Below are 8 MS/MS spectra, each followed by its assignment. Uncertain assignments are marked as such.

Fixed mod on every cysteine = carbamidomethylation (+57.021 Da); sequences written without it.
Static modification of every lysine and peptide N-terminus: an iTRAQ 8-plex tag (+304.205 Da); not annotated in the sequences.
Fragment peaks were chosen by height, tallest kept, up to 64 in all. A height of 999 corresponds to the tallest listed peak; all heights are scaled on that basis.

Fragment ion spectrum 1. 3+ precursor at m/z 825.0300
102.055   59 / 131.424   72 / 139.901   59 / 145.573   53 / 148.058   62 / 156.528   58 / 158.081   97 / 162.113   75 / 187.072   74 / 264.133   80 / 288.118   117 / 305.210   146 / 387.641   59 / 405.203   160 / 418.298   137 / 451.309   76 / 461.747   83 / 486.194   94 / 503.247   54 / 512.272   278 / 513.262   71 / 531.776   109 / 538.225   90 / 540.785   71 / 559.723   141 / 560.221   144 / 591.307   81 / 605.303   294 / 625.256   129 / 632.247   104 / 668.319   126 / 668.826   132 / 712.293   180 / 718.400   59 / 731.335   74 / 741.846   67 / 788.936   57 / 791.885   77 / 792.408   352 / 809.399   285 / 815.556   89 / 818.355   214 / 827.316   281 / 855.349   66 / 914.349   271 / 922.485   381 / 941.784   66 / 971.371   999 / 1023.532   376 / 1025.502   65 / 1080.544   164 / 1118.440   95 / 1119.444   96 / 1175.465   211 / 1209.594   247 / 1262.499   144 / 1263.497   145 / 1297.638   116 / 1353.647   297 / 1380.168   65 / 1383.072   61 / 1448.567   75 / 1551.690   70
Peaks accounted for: nothing assigned
Call: no peptide assigned

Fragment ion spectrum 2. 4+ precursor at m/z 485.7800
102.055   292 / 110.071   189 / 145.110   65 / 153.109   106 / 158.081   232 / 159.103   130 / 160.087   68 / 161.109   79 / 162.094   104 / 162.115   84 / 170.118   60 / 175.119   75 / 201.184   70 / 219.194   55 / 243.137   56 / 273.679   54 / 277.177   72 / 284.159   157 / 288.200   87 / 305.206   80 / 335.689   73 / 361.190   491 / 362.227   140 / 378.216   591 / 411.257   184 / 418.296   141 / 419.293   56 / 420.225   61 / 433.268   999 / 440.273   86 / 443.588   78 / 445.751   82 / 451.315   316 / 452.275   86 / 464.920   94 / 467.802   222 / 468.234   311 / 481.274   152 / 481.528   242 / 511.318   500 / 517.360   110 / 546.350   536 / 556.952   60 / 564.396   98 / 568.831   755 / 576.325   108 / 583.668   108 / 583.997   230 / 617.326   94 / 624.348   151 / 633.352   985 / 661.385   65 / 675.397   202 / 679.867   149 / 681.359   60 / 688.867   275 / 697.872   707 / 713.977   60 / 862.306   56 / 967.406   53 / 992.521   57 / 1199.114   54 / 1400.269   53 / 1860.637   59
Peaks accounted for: b2+ (433.268), y8++ (633.352), y7++ (568.831), y9++ (697.872), b3+ (546.350), y6++ (511.318), y1+ (451.315), immonium E (102.055), y9-H2O++ (688.867), prec-NH3++++ (481.528), y5++ (467.802), b4+ (675.397), y4++ (411.257), prec-H2O++++ (481.274), y8-H2O++ (624.348), b1+ (362.227)
Call: GALEEDSLDRVK
Chance of being right: 0.98

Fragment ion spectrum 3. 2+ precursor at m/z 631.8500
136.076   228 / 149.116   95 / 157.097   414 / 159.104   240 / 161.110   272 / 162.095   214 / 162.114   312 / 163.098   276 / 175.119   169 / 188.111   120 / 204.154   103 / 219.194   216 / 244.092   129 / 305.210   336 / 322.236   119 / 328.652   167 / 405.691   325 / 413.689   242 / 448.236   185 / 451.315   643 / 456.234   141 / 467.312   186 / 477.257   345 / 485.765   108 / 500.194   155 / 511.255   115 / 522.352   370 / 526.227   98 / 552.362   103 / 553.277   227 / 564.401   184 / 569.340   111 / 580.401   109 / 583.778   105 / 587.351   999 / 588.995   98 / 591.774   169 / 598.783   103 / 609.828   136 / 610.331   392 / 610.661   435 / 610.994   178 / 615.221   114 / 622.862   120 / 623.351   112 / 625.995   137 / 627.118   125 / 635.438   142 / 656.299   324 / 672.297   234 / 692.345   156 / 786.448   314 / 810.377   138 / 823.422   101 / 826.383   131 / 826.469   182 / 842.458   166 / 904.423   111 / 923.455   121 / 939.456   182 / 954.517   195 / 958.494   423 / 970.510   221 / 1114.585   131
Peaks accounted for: nothing assigned
Call: no reliable match

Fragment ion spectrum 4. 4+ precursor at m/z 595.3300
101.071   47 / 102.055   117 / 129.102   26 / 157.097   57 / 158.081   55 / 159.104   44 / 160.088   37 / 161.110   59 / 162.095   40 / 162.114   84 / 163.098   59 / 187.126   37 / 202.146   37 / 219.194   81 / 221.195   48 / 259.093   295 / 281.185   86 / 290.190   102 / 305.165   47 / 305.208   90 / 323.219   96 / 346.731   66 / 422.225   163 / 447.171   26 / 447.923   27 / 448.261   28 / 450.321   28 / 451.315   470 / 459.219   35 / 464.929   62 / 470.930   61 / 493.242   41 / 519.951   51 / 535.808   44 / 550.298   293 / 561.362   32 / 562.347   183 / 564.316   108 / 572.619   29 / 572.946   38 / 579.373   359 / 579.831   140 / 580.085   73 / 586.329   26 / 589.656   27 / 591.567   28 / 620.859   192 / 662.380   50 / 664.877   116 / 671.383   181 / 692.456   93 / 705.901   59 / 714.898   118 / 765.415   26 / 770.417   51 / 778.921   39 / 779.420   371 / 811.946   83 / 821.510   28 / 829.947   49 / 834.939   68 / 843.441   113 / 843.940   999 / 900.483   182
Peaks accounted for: b10++ (843.940), y1+ (451.315), b9++ (779.420), y2+ (579.373), internal EE (259.093), b6++ (620.859), y2-NH3+ (562.347), b11++ (900.483), b7++ (671.383), b8++ (714.898), immonium E (102.055), b5++ (564.316), y2++ (290.190), y3+ (692.456), tag ion (305.208), b10-H2O++ (834.939), y3++ (346.731), b9-H2O++ (770.417), b7-H2O++ (662.380), immonium Q (101.071), b4++ (535.808), y2-H2O+ (561.362), internal TSEE (447.171)
Call: DKM(ox)AGLTSEELQK
Chance of being right: 0.90

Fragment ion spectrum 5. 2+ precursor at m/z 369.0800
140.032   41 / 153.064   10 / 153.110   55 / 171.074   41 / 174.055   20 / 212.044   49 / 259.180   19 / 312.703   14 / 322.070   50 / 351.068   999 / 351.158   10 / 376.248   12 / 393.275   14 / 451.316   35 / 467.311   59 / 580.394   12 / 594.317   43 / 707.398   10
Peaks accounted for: nothing assigned
Call: not identified

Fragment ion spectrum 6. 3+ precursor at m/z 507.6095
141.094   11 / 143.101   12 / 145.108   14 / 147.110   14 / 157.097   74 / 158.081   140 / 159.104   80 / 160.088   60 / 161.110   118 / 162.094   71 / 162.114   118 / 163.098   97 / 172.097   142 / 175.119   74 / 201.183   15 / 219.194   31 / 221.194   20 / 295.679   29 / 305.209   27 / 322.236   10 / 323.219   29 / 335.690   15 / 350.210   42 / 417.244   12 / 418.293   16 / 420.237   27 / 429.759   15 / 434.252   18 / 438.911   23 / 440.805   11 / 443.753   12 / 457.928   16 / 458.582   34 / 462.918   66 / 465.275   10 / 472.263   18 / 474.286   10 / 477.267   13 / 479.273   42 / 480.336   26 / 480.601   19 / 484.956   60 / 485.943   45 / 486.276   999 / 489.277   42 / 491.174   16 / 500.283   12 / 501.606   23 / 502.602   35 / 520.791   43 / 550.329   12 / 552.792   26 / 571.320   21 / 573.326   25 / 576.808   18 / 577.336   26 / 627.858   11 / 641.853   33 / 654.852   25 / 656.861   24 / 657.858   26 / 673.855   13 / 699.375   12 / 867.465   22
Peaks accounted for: prec-CH4SO+++ (486.276), y1+ (175.119), b6++ (479.273), b2++ (295.679), tag ion (305.209), b7++ (552.792), b2-NH3+ (573.326), prec-H2O+++ (501.606), y8-CH4SO+ (867.465), y5-CH4SO+ (571.320), b1+ (434.252), b3-NH3++ (335.690), b9++ (673.855), y6-CH4SO+ (699.375), y4-CH4SO+ (500.283), y3+ (417.244), b5++ (443.753)
Call: ERPAQAM(ox)LER
Chance of being right: 0.65
Alternative assignments: other (0.35)

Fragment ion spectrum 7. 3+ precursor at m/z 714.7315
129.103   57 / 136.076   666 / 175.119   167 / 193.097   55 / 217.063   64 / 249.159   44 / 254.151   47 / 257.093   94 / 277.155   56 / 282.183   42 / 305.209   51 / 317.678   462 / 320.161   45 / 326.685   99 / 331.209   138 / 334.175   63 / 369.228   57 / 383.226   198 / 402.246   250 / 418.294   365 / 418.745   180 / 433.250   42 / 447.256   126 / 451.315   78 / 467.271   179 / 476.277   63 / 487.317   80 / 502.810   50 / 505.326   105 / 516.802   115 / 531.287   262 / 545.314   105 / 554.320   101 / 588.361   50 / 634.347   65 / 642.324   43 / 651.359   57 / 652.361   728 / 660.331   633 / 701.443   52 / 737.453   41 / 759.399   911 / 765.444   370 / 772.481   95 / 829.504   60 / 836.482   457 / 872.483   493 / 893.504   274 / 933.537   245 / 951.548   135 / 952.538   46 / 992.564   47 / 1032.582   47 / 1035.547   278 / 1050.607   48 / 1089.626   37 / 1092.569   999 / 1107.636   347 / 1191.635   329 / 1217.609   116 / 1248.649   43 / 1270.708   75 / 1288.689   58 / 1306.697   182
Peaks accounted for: b5+ (836.482), b4+ (765.444), b1+ (418.294), y7-H2O+ (1191.635), y6-H2O+ (1035.547), b6+ (933.537), y8+ (1306.697), b7++ (545.314), y1+ (451.315), y8-H2O+ (1288.689), tag ion (305.209), b7+ (1089.626)
Call: IFEAAPRPFENDK
Chance of being right: 0.45
Alternative assignments: other (0.55)

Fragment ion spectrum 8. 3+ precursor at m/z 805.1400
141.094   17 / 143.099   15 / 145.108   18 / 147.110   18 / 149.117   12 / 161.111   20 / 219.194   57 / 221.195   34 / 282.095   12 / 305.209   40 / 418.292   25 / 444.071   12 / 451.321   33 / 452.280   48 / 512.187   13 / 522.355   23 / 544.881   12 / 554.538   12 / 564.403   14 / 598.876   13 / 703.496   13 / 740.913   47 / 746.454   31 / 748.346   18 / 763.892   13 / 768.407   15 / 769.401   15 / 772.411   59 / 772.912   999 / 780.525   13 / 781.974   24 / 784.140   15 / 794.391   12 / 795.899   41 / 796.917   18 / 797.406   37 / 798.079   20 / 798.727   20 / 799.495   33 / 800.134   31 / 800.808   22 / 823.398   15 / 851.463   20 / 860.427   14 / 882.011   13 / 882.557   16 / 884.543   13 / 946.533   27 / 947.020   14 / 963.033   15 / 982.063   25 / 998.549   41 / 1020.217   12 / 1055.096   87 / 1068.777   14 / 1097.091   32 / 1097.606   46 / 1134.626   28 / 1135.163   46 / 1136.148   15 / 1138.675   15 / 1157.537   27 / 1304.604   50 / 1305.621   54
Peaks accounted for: y14++ (998.549), y1+ (451.321), b9++ (746.454), b13++ (946.533), b1+ (418.292), b14++ (982.063), b10++ (781.974), y2+ (522.355), y5+ (851.463), y13++ (963.033), b12++ (882.011)
Call: IAAEEAAKVAAEEAK
Chance of being right: 0.50
Alternative assignments: other (0.50)

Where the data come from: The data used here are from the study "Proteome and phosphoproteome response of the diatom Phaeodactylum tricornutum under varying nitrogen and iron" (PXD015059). Material from Phaeodactylum tricornutum was analysed. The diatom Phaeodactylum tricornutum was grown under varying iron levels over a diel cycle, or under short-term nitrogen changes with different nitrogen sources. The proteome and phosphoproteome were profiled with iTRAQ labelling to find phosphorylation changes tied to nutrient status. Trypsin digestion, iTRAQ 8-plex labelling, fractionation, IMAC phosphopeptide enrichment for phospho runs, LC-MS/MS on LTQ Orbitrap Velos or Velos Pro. Proteins were digested with trypsin. Instrument | LTQ Orbitrap Velos.